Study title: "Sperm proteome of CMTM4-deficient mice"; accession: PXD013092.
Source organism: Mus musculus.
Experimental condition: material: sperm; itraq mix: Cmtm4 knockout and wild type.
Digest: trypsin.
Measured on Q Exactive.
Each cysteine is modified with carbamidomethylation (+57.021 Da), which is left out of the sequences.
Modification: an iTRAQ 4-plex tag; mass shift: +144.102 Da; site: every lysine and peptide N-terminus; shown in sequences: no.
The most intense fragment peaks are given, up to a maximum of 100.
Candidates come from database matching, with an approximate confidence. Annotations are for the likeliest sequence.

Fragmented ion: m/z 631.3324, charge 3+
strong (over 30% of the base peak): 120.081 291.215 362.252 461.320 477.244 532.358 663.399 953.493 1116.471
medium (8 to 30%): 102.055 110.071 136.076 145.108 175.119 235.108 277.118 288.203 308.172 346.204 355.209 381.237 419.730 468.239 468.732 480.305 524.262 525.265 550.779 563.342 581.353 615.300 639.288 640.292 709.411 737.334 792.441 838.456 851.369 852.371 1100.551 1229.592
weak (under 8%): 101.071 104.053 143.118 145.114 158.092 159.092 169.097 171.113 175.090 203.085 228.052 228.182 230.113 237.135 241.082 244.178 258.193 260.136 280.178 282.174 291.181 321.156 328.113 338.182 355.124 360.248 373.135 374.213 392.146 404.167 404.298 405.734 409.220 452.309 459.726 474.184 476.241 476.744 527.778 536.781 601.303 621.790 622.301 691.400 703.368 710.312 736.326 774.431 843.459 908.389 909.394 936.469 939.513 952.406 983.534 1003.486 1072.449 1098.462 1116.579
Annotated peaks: 362.252 y_2, 477.244 b_7^2, 291.215 y_1, 461.320 y_3, 532.358 y_4, 120.081 immonium F, 663.399 y_5, 381.237 b_2, 480.305 b_3, 145.108 tag ion, 563.342 b_4-18, 615.300 b_9^2, 346.204 b_5-18^2, 419.730 b_6^2, 1229.592 b_9, 550.779 b_8^2, 581.353 b_4, 277.118 internal-FE, 838.456 b_6, 355.209 b_5^2, 1100.551 b_8, 468.732 b_7-17^2, 709.411 b_5, 468.239 b_7-18^2, 110.071 immonium H, 792.441 y_6, 102.055 immonium E, 104.053 immonium M, 237.135 internal-HV, 691.400 b_5-18, 203.085 internal-MA, 143.118 internal-AV-28, 230.113 internal-TQ, 282.174 b_4-18^2, 171.113 internal-AV, 175.090 internal-MA-28, 474.184 internal-TQED, 774.431 y_6-18, 452.309 a_3, 373.135 internal-QED, 338.182 internal-HVT, 101.071 immonium Q, 392.146 internal-EDF, 291.181 b_4^2, 355.124 internal-QED-18, 244.178 b_1, 939.513 y_7
Ranking:
1. VHVTQEDFEMAVAK (confidence 0.99)
Chemical formula: C78[13C]6H134N20[15N]2O25S; Matched intensity: 65%; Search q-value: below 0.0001; Order taken from the database: none